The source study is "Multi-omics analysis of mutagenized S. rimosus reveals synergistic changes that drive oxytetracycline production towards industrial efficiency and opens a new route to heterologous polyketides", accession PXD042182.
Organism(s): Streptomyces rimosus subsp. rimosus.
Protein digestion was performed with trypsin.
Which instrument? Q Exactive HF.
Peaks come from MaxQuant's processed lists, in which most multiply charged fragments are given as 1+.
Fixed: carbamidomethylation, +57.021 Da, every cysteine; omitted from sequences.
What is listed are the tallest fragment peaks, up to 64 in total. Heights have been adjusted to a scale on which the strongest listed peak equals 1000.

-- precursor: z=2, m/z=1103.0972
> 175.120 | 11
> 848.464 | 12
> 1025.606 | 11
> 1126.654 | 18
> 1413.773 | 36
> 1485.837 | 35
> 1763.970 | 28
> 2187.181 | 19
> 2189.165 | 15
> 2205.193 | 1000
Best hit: GIAAEIGYPVMVRPSYVLGGR (weak, 60%)
Peak identities:
175.120 → y1
848.464 → y8
1413.773 → y13-NH3
1763.970 → y16
2205.193 → precursor